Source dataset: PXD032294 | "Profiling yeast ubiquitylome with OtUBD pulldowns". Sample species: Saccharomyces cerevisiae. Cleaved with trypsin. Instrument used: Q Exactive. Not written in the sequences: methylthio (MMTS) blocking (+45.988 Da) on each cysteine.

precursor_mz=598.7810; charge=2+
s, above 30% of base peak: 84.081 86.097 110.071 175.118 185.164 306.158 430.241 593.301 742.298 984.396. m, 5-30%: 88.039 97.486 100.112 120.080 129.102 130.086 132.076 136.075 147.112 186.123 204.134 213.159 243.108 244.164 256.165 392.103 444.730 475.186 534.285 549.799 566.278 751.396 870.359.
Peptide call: LVNQCYPTGR
Assignment confidence: confident, 99%
Modifications: only the fixed ones
Monoisotopic mass: 1195.5478 Da
Matched intensity: 59%
Cleavages seen: 6 of 9
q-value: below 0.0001
Taxon: Saccharomyces cerevisiae
Stretches of unproven order: L1-V2, P7-G9
Identified fragments: 175.118 -> y1 | 430.241 -> y4 | 593.301 -> y5 | 742.298 -> y6 | 870.359 -> y7 | 984.396 -> y8 | 213.159 -> b2 | 185.164 -> a2 | 243.108 -> int NQ | 392.103 -> int NQC | 86.097 -> immonium L/I | 136.075 -> immonium Y